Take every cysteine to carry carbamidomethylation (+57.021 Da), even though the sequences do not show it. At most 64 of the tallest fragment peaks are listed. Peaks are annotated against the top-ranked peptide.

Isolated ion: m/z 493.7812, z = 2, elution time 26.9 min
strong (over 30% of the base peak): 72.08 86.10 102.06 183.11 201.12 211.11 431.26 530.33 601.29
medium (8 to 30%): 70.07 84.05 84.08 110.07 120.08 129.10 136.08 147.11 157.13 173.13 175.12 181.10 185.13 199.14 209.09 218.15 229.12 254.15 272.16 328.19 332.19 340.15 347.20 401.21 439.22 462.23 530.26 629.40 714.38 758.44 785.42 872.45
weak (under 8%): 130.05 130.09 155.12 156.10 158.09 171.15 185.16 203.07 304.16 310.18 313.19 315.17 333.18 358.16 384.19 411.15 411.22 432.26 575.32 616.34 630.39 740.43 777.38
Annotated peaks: V immonium (72.08), E-H2O immonium (84.05), K-NH3 immonium (84.08), a1 (102.06), y1-H2O (129.10), y1-NH3 (130.09), y1 (147.11), internal VV-CO (171.15), internal VV (199.14), a2 (201.12), b2-H2O (211.11), y2 (218.15), b2 (229.12), internal VEV-H2O (310.18), internal VVN (313.19), y3-NH3 (315.17), internal VEV (328.19), y3 (332.19), b3-H2O (340.15), b3 (358.16), y4 (431.26), b4-H2O (439.22), y5 (530.33), y6 (629.40), y7-H2O (740.43), y7 (758.44)
Possible sequences:
* EVEVVVNAK [0.99]
Mods: none; Molecular formula: C43H75N11O15; Bond coverage: 7 of 8; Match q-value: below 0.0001; Protein: Adventurous gliding motility protein AglT (aglT, Q1D2U6); Protein positions: 381-389; Order taken from the database: E1-V2

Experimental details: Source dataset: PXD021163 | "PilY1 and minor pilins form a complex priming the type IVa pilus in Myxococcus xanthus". Organism(s): Myxococcus xanthus DK 1622. Conditions of this sample: strain: DK1622 derivative. Protease for the digest: trypsin. The instrument in this experiment was Q Exactive.